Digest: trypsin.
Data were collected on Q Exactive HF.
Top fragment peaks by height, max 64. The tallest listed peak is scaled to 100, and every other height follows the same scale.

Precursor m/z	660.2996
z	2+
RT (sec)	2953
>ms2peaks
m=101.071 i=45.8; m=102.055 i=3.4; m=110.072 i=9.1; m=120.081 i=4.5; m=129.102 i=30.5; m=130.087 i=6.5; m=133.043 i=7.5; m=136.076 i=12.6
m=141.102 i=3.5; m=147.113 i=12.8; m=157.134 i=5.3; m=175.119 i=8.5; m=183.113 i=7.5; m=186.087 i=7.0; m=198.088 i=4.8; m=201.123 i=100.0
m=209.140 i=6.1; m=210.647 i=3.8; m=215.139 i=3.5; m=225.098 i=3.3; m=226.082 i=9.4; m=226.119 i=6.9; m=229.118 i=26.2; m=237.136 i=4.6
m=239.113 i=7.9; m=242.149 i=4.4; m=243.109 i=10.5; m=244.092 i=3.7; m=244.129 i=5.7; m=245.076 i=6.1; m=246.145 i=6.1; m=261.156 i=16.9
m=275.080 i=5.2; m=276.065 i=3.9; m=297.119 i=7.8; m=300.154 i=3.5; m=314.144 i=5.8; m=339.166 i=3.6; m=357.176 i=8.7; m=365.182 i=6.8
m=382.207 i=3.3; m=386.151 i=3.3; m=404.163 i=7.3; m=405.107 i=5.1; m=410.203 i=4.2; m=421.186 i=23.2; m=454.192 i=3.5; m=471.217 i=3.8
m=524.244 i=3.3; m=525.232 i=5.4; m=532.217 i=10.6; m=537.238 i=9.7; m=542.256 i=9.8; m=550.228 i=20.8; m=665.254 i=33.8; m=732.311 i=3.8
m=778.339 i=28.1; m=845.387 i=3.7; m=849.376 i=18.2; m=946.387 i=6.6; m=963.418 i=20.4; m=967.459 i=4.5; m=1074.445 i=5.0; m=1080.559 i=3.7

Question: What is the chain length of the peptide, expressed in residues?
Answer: 11 residues.

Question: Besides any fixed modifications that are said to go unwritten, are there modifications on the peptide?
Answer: Affirmative: carbamidomethylation on C9.

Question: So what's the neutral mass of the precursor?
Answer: 1318.585 Da = 2 × (m/z − 1.00728).

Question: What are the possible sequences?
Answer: DLQNALDEC[Carbamidomethyl]NK
Estimated confidence: confident

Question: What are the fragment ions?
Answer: 201.123 [a2], 101.071 [imm Q], 665.254 [y5], 129.102 [y1-18], 778.339 [y6], 229.118 [b2], 421.186 [y3], 550.228 [y4], 963.418 [y8], 849.376 [y7], 261.156 [y2], 147.113 [y1], 532.217 [y4-18], 243.109 [internal QN], 542.256 [b5], 537.238 [y9-18(2+)], 357.176 [b3], 133.043 [imm C(cam)], 404.163 [y3-17], 186.087 [internal NA], 946.387 [y8-17], 130.087 [y1-17], 245.076 [internal DE], 314.144 [internal QNA], 244.129 [y2-17], 525.232 [b5-17], 275.080 [internal C[Carbamidomethyl]N], 405.107 [internal DEC[Carbamidomethyl]], 1074.445 [y9-17], 242.149 [internal LQ], 471.217 [b4], 339.166 [b3-18], 300.154 [internal ALD], 454.192 [b4-17], 102.055 [imm E], 524.244 [b5-18]

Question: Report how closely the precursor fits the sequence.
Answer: +1.8 ppm, based on a calculated m/z of 660.2984.

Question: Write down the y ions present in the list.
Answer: y1, y2, y3, y4, y5, y6, y7 and y8.